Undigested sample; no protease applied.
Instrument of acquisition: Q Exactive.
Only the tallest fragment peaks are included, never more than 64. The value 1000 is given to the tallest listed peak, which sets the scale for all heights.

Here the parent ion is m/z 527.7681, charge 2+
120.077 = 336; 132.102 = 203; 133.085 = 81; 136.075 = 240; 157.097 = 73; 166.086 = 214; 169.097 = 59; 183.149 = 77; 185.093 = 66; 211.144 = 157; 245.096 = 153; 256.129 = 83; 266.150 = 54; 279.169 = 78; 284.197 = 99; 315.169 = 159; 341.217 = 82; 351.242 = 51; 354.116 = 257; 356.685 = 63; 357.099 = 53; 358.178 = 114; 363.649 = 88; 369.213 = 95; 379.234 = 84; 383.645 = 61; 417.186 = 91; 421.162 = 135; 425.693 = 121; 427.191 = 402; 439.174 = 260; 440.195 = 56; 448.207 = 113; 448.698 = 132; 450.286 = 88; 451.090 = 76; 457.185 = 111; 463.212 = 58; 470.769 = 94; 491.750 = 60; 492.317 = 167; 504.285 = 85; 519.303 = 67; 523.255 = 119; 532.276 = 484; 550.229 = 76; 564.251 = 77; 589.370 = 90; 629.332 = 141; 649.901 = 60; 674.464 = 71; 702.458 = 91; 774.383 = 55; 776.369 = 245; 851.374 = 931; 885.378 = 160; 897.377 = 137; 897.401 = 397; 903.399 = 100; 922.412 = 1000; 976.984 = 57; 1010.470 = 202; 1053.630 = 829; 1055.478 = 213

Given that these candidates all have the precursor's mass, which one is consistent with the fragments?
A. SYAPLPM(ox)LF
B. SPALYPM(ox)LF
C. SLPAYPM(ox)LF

Choice B, SPALYPM(ox)LF. Matched b and y ions: 6 for A, 9 for B and 7 for C.

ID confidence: very high
Annotated peaks: 136.075 [immonium Y]; 157.097 [a2+]; 166.086 [y1+]; 185.093 [b2+]; 256.129 [b3+]; 279.169 [y2+]; 341.217 [a4+]; 369.213 [b4+]; 523.255 [y4+]; 532.276 [b5+]; 629.332 [b6+]; 776.369 [b7+]